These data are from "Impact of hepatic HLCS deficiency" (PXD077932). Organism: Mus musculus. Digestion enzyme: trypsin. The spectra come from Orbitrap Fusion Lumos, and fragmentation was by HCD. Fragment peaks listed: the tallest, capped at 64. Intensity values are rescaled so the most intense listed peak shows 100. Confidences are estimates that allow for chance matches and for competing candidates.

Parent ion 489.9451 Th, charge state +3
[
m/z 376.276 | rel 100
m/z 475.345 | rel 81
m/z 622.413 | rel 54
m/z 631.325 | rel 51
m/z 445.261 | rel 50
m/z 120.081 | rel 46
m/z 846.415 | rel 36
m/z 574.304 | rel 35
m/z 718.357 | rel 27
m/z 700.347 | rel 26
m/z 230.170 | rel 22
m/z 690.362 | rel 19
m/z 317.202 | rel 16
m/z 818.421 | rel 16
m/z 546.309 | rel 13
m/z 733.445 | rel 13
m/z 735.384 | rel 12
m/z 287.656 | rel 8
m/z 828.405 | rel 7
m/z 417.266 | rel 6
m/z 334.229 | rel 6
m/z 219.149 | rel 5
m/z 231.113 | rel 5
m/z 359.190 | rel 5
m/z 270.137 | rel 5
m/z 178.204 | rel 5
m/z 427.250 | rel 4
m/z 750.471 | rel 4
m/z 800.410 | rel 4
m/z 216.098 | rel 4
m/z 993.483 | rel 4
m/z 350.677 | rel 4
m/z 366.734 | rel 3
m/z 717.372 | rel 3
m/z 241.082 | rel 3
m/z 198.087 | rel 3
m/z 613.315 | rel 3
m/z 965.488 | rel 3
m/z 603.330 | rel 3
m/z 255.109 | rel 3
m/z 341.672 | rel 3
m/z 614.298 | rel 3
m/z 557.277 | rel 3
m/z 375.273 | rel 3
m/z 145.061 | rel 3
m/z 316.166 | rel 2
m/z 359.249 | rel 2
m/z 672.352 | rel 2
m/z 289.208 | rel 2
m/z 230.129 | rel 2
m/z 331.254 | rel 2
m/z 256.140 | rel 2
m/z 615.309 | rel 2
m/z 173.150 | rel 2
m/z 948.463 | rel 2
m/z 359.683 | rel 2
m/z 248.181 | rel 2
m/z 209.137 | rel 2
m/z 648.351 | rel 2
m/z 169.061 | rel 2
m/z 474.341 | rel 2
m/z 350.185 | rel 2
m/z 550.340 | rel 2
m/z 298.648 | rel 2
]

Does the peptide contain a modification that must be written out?
Yes. Modification(s): a TMT 6/10/11-plex tag on the N-terminus and a TMT 6/10/11-plex tag on K9.

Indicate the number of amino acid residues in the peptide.
Number of residues: 9.

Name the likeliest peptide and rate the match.
  [TMT6plex]-SQEGSQFVK[TMT6plex] (prob. 99%)

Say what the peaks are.
120.081 immonium F | 145.061 GS internal | 198.087 SQ-H2O internal | 216.098 SQ internal | 230.170 tag ion | 289.208 a1 | 317.202 b1 | 359.249 y1-NH3 | 376.276 y1 | 417.266 a2 | 427.250 b2-H2O | 445.261 b2 | 475.345 y2 | 546.309 a3 | 557.277 b3-NH3 | 574.304 b3 | 603.330 a4 | 613.315 b4-H2O | 614.298 b4-NH3 | 622.413 y3 | 631.325 b4 | 690.362 a5 | 700.347 b5-H2O | 718.357 b5 | 733.445 y4-NH3 | 750.471 y4 | 818.421 a6 | 828.405 b6-H2O | 846.415 b6 | 965.488 a7 | 993.483 b7

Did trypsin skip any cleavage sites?
Count: 0.

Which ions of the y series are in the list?
y1, y2, y3 and y4.

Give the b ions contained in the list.
b1, b2, b3, b4, b5, b6 and b7.